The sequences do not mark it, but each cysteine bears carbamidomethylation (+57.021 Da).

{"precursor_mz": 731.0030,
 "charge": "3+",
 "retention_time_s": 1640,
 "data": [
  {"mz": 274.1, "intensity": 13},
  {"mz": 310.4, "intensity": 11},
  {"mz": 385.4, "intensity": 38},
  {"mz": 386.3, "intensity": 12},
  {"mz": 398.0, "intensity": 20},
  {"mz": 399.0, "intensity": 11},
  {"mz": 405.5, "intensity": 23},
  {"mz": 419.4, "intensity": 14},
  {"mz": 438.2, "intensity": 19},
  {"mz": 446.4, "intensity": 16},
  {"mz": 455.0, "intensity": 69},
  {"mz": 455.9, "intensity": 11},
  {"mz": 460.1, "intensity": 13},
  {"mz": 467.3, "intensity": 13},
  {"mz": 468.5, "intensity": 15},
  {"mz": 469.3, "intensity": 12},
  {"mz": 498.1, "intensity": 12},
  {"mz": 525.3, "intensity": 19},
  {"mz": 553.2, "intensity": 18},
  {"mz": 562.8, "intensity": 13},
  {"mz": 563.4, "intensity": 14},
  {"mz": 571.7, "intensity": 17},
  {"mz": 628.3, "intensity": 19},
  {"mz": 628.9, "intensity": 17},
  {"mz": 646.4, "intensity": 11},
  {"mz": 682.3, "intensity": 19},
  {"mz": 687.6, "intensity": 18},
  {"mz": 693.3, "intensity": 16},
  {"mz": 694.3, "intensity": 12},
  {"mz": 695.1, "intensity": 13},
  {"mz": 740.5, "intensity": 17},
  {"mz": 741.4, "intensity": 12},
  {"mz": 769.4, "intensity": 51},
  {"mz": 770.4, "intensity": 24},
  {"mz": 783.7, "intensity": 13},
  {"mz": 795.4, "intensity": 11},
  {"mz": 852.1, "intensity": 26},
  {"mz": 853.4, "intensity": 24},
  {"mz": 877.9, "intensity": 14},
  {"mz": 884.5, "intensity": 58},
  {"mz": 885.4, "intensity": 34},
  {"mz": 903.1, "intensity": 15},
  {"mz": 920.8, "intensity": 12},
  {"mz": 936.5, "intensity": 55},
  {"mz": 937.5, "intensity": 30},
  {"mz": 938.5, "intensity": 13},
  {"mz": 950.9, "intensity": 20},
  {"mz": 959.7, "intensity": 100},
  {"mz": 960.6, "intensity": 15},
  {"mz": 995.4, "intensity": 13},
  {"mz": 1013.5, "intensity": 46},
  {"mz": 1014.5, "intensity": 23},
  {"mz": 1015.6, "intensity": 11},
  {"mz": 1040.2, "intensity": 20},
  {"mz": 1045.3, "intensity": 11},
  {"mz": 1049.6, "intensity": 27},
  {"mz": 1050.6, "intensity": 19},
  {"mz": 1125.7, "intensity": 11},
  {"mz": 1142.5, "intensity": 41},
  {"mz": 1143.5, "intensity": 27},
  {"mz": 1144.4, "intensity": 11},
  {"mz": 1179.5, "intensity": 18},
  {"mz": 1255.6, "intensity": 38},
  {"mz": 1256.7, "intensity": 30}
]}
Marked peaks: {"y2 +YK": 310.4, "y3 +K": 438.2, "y5 +ED": 682.3, "y6 +S": 769.4, "y6++": 385.4, "y7 +N(deam)": 884.5, "y8 +E": 1013.5, "y9 +E": 1142.5, "y9++": 571.7, "y10 +I": 1255.6, "y13++ +NPV": 783.7, "y14++ +H": 852.1, "y16++ +NT": 959.7, "b2 +LC": 274.1, "b6": 740.5, "b8 +PV": 936.5, "b9 +I": 1049.6, "b9++": 525.3, "b7++ or y10+++": 419.4, "y10++ or b16+++": 628.3, "y6 iso1": 770.4, "y7 iso1": 885.4, "b8 iso1": 937.5, "y8 iso1": 1014.5, "b9 iso1": 1050.6, "y9 iso1": 1143.5, "y10 iso1": 1256.7}
Best match: LCNTHNPVIEEN(deam)SEDKYK (prob. 0.98)
PTMs: deamidation on N12; Molecular formula: C92H143N25O35S; Error: -1.3 ppm; Protein's organism: Sus scrofa; Neutral mass: 2189.987 Da; Residues the ladder does not order: L1-C2, N3-T4, P7-V8, E14-D15, Y17-K18

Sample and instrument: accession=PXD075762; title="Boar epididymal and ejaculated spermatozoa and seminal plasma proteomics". The sample comes from Sus scrofa domesticus. Recorded for this sample: strain: Pietrain; material: ejaculated spermatozoa; health: mature fertile; fraction: gel band 18; extract: SDS extraction, SDS-PAGE in-gel tryptic digest. Cleavage enzyme: trypsin. Instrument and fragmentation method: LTQ Orbitrap Velos, CID. Fragments were measured at unit resolution, so match them within 0.5 m/z.